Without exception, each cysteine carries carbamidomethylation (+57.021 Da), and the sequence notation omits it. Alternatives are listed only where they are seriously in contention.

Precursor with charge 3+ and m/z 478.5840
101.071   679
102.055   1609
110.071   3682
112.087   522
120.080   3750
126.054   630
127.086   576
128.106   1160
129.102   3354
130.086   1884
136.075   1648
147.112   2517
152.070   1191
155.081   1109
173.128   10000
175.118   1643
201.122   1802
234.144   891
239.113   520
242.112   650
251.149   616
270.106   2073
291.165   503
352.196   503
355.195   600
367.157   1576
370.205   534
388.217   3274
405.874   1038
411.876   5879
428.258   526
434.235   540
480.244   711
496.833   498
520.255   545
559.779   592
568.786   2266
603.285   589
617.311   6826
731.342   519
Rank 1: SIPPGDIHTQPGSK
Assignment confidence: confident
Modified residues: none; Calculated monoisotopic mass: 1432.7310 Da; Intensity explained: 77%; Backbone bonds with an ion: 8 of 13; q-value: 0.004; Protein's organism: Brugia malayi; Neutral mass: 1432.730 Da; Cleavage: one end was not made by the enzyme; Stretches of unproven order: S1-I2, G5-D6, I7-Q10
Assigned peaks:
173.13 a2
617.31 y12^2
411.88 y12^3
110.07 imm H
129.10 y1-H2O
388.22 y4
147.11 y1
568.79 y11^2
270.11 internal PGD
130.09 y1-NH3
201.12 b2
367.16 internal PPGD
155.08 internal PG
234.14 y2
480.24 internal PPGDI
101.07 imm Q
242.11 internal PGS
251.15 internal IH
559.78 y11-H2O^2
127.09 internal PG-CO
520.26 y10^2
434.24 y8^2
370.21 y4-H2O
239.11 internal HT
291.17 y3
352.20 internal IHT

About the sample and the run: In terms of species, the sample is from Brugia malayi. Recorded for this sample: material: whole worms; time: adult male; treatment: PNGase F deglycosylation in 18O water; extract: total tryptic peptides (no enrichment). Enzyme: trypsin. Run on Q Exactive.